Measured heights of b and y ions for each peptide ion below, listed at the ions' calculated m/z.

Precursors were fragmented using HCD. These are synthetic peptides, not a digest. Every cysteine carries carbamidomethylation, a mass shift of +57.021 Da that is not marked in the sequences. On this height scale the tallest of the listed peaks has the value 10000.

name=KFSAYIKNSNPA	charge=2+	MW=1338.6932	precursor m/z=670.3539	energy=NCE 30
[187.108, 10000] y2
[276.171, 1042] b2
[301.151, 521] y3
[363.203, 312] b3
[434.240, 417] b4
[520.282, 729] b9^2+
[577.304, 729] b10^2+
[597.303, 729] b5
[625.830, 521] b11^2+
[630.321, 1354] y6
[710.387, 1459] b6
[743.405, 833] y7
[838.482, 521] b7
[906.468, 729] y8
[952.525, 208] b8
[977.505, 521] y9
[1039.557, 312] b9
[1064.537, 1771] y10
[1153.600, 3020] b10
[1211.605, 833] y11
$$$$

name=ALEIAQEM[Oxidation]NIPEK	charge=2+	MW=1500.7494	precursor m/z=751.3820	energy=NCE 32
[147.113, 1000] y1
[185.128, 5898] b2
[276.155, 600] y2
[314.171, 5400] b3
[373.208, 10000] y3
[427.255, 800] b4
[486.292, 600] y4
[498.292, 400] b5
[600.335, 400] y5
[626.351, 200] b6
[747.371, 800] y6
[755.393, 300] b7
[876.413, 1300] y7
[902.429, 200] b8
[1004.472, 1300] y8
[1016.472, 400] b9
[1075.509, 2900] y9
[1129.556, 300] b10
[1188.593, 900] y10
[1317.635, 400] y11
$$$$

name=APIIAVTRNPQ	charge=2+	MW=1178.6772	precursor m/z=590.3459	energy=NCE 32
[147.076, 600] y1
[169.097, 3899] b2
[244.129, 1700] y2
[282.181, 3701] b3
[358.172, 200] y3
[395.265, 1801] b4
[466.302, 800] b5
[514.273, 700] y4
[554.827, 300] y10^2+
[565.371, 200] b6
[615.321, 3000] y5
[714.389, 4199] y6
[785.426, 10000] y7
[822.520, 300] b8
[898.510, 7202] y8
[936.562, 800] b9
[1011.595, 2200] y9
$$$$

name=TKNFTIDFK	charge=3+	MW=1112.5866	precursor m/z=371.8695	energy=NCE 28
[147.113, 5498] y1
[230.150, 1000] b2
[261.650, 600] y4^2+
[294.181, 10000] y2
[296.658, 400] b5^2+
[344.193, 1100] b3
[409.208, 5698] y3
[491.261, 1300] b4
[506.777, 300] y8^2+
[522.292, 5200] y4
[592.309, 800] b5
[623.340, 1000] y5
[884.451, 300] y7
$$$$

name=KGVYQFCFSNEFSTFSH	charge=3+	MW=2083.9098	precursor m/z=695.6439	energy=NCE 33
[156.077, 10000] y1
[186.124, 200] b2
[243.109, 7598] y2
[285.192, 1400] b3
[288.661, 800] b5^2+
[289.632, 100] y5^2+
[362.195, 500] b6^2+
[363.166, 200] y6^2+
[390.177, 3301] y3
[442.210, 400] b7^2+
[448.255, 1801] b4
[491.225, 2500] y4
[576.314, 3101] b5
[578.257, 5698] y5
[680.803, 900] b11^2+
[723.382, 3101] b6
[725.325, 3301] y6
[854.368, 900] y7
[883.413, 2400] b7
[968.411, 800] y8
[1030.481, 1000] b8
[1055.443, 600] y9
[1117.514, 500] b9
[1202.511, 200] y10
[1231.556, 300] b10
$$$$

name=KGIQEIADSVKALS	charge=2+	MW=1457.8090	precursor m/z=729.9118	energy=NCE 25
[418.266, 1428] y4
[585.330, 714] b11^2+
[620.848, 10000] b12^2+
[669.393, 1428] b6
[677.390, 7856] b13^2+
[740.430, 714] b7
[855.457, 1428] b8
[942.489, 714] b9
[1041.557, 5000] b10
$$$$

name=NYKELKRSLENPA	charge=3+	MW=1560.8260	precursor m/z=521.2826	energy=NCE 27
[187.108, 5298] y2
[278.114, 200] b2
[301.151, 100] y3
[535.251, 100] b4
[566.827, 200] b9^2+
[631.349, 1300] b10^2+
[642.867, 300] y11^2+
[688.370, 10000] b11^2+
[724.399, 100] y12^2+
$$$$

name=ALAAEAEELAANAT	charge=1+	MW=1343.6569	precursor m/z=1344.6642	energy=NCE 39
[185.128, 6699] b2
[191.103, 100] y2
[256.166, 10000] b3
[327.203, 3999] b4
[456.245, 4399] b5
[527.282, 2100] b6
[656.325, 1801] b7
[785.368, 1100] b8
[898.452, 200] b9
$$$$

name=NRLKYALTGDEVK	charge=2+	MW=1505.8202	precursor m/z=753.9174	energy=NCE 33
[147.113, 10000] y1
[246.181, 8501] y2
[271.151, 1500] b2
[375.224, 3000] y3
[384.235, 1000] b3
[490.251, 1000] y4
[512.330, 2000] b4
[547.272, 2500] y5
[566.809, 5000] b10^2+
[631.330, 7998] b11^2+
[648.320, 2500] y6
[675.394, 1500] b5
[680.865, 3000] b12^2+
[746.431, 2500] b6
[761.404, 1000] y7
[832.441, 2000] y8
[859.515, 3000] b7
[960.562, 1000] b8
[995.504, 1000] y9
[1123.599, 2000] y10
[1132.611, 6001] b10
[1261.654, 7002] b11
[1360.722, 2500] b12
$$$$

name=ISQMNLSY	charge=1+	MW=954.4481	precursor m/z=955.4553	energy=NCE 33
[182.081, 700] y1
[201.123, 2200] b2
[269.113, 2100] y2
[329.182, 5601] b3
[382.197, 500] y3
[460.222, 2300] b4
[496.240, 400] y4
[574.265, 10000] b5
[687.349, 3401] b6
[774.381, 700] b7
$$$$

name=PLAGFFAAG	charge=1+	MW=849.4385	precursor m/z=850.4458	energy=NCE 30
[211.144, 6899] b2
[218.114, 400] y3
[282.181, 8101] b3
[339.203, 7402] b4
[365.182, 900] y4
[486.271, 10000] b5
[633.340, 6602] b6
[640.309, 500] y7
[704.377, 5200] b7
[775.414, 2000] b8
$$$$

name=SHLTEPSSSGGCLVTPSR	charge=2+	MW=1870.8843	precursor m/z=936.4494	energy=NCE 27
[225.098, 3101] b2
[338.182, 3301] b3
[359.204, 1400] y3
[439.230, 1200] b4
[460.251, 1600] y4
[568.273, 4600] b5
[652.817, 400] y13^2+
[672.404, 100] y6
[752.357, 100] b7
[824.404, 400] y16^2+
[839.389, 100] b8
[892.933, 500] y17^2+
[946.477, 400] y9
[1033.510, 500] y10
[1120.542, 400] y11
[1207.574, 300] y12
[1304.626, 10000] y13
[1412.647, 1000] b14
[1433.669, 1600] y14
[1513.695, 400] b15
[1534.717, 2600] y15
[1647.801, 900] y16
$$$$